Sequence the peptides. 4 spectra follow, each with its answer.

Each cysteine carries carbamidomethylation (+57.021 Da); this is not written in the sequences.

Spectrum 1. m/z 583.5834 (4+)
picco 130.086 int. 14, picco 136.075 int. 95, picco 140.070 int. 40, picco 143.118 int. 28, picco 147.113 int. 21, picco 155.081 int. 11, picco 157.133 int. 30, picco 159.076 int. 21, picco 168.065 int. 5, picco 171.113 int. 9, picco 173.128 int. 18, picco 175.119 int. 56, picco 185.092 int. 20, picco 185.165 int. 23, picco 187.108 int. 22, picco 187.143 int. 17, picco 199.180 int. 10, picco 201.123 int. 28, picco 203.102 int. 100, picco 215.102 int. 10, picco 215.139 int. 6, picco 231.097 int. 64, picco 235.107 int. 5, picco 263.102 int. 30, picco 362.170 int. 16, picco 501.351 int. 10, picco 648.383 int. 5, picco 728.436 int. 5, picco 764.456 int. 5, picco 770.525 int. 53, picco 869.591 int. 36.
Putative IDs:
  TEFDVVLASAGDQKVGVIKVVR selected as M+1 - 90%
Cleavages seen: 6 of 21
Precursor neutral mass: 2330.304 Da (M+1 peak)
Peaks accounted for: 175.12 (y1), 501.35 (y4), 770.53 (y7), 869.59 (y8), 728.44 (y14^2), 231.10 (b2), 203.10 (a2), 362.17 (int(FDV))

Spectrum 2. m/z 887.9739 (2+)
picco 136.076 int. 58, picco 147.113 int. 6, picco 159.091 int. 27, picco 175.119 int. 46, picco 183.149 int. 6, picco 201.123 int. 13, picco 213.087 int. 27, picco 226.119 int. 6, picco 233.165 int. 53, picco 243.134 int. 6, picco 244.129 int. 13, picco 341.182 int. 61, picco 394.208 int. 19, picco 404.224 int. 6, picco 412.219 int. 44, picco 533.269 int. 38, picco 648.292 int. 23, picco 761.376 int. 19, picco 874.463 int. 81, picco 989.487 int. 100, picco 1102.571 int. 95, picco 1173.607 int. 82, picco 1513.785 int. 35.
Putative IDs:
  FLPDKAIDLIDEAASR selected as M+1 - 99%
Cleavages seen: 10 of 15
Precursor neutral mass: 1773.933 Da (M+1 peak)
Peaks accounted for: 175.12 (y1), 404.22 (y4), 533.27 (y5), 648.29 (y6), 761.38 (y7), 874.46 (y8), 989.49 (y9), 1102.57 (y10), 1173.61 (y11), 1513.79 (y14), 233.17 (a2), 213.09 (int(PD)), 244.13 (int(DK)), 341.18 (int(PDK)), 412.22 (int(PDKA))

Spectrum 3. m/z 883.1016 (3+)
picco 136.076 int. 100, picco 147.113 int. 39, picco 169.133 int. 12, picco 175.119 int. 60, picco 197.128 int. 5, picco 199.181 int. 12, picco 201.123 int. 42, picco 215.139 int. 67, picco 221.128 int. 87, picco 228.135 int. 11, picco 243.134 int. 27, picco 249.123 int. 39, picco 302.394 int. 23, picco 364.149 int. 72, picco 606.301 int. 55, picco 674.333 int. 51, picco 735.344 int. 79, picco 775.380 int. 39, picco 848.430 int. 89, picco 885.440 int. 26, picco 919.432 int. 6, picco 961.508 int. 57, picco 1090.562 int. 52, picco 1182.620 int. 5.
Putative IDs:
  EILDSRGNPTVECDVLLESGVMGR selected as M+1 - 90%
Cleavages seen: 8 of 23
Precursor neutral mass: 2646.283 Da (M+1 peak)
Peaks accounted for: 175.12 (y1), 606.30 (y6), 735.34 (y7), 848.43 (y8), 961.51 (y9), 243.13 (b2), 885.44 (b8), 1182.62 (b11), 215.14 (a2), 201.12 (int(TV))

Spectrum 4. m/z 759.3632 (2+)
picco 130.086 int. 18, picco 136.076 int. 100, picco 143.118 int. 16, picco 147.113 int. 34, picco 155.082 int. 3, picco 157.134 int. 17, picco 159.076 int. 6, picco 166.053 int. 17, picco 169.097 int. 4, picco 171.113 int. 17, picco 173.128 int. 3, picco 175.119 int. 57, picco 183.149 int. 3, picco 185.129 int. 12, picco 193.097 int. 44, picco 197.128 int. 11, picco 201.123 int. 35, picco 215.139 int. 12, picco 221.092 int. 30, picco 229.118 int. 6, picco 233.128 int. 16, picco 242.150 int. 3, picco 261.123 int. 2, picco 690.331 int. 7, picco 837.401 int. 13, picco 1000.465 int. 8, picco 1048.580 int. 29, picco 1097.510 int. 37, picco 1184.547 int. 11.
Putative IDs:
  GYLSPYFIN(+0.98)DAEK - 90%
Cleavages seen: 7 of 12
Precursor neutral mass: 1516.712 Da
Peaks accounted for: 147.11 (y1), 690.33 (y6), 837.40 (y7), 1000.47 (y8), 1097.51 (y9), 1184.55 (y10), 221.09 (b2), 130.09 (y1-NH3), 193.10 (a2), 173.13 (int(LS-CO)), 201.12 (int(LS)), 229.12 (int(IN(+0.98))), 233.13 (int(PY-CO)), 261.12 (int(PY)), 136.08 (immonium Y)

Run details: Proteolysis was carried out with trypsin. The data come from Q Exactive.